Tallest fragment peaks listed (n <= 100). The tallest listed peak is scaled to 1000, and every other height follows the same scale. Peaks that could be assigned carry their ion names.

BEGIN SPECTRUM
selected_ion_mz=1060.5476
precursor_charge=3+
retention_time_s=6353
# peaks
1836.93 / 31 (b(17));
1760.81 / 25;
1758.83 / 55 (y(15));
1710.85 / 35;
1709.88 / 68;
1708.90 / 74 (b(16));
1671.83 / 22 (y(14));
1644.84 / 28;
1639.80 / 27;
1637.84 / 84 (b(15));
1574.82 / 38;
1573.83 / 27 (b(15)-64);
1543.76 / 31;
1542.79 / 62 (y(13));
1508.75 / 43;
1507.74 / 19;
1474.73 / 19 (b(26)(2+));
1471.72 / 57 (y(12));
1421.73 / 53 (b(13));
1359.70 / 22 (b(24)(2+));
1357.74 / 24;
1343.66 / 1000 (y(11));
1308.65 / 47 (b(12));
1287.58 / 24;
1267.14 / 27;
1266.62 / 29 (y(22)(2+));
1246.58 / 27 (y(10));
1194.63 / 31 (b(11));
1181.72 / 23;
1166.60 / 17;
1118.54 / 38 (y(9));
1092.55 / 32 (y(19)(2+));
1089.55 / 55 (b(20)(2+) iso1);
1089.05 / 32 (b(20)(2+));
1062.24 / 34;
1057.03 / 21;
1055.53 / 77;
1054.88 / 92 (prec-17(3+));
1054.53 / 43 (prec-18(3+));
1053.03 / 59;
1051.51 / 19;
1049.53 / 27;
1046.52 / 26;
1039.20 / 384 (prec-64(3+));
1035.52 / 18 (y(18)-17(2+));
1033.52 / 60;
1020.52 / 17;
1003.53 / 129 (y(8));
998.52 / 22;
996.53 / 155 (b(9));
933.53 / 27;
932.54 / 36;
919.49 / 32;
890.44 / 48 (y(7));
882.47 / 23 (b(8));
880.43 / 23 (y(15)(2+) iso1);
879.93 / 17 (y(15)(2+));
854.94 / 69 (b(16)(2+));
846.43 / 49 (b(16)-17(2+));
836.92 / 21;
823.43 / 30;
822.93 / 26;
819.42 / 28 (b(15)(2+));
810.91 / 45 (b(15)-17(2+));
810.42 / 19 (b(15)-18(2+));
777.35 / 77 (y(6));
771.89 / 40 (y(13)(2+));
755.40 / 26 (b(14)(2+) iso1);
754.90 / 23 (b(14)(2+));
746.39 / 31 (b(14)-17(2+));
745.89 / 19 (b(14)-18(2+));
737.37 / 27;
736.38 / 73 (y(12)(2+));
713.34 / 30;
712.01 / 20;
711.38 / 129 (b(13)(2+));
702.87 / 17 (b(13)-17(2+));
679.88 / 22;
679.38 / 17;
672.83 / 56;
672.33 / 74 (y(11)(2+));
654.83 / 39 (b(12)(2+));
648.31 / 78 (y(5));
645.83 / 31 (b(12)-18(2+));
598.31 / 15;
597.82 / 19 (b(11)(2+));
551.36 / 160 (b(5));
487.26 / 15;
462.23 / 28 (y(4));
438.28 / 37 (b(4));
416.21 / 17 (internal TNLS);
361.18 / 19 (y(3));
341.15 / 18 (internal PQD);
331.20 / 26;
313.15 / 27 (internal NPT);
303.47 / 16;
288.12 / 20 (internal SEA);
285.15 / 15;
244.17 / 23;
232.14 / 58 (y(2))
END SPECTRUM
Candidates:
1. RPAILPM(+15.99)SNPTNLSEAKPQDLIEWTEGR, 0.99
Modifications: oxidation on M7 | Formula: C138H223N39O45S | Calculated monoisotopic mass: 3178.6081 Da | Mass error: +4.0 ppm | Explained intensity: 76% | Cleavages seen: 21 of 27 | Organism: Bacillus atrophaeus | Observed mass: 3178.621 Da | Residues whose order the peaks leave open: R1-I4, M7-S8, P10-T11, G27-R28

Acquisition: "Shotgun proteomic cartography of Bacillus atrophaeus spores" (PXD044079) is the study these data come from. The sample originates from Bacillus atrophaeus ATCC 9372. Protease used: trypsin. For these measurements the instrument was Q Exactive HF.